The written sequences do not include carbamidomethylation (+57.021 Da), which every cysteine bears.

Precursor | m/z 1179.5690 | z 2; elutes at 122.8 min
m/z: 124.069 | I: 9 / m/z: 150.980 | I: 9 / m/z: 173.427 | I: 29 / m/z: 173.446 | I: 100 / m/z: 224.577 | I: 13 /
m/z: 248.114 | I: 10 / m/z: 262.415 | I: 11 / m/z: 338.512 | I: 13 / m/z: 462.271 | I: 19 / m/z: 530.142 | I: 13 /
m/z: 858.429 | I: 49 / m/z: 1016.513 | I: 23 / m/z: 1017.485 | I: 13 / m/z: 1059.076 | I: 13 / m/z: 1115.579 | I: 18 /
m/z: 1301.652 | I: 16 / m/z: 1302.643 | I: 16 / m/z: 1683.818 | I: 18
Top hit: MEEATLPEGVWVGTPPSDVSTR
Conf.: probable, 90%
Modifications: none; Theoretical neutral mass: 2357.1209 Da; Precursor mass error: +1.1 ppm; Share of listed intensity explained: 36%; Taxon: Mus musculus; Precursor neutral mass: 2357.123 Da; Residues whose order the peaks leave open: M1-L6, P7-V10, G13-T14, P15-D18, V19-R22
Identified fragments: [(858.429, "y8"), (1016.513, "y10"), (462.271, "y4"), (1683.818, "y16"), (1115.579, "y11"), (1301.652, "y12")]

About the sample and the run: The biological material was derived from Mus musculus. Experimental condition: material: testis lysate; treatment: SLX/SLXL1 antibody immunoprecipitation. Peptides were produced with trypsin as the protease. The peptide ions were fragmented by HCD.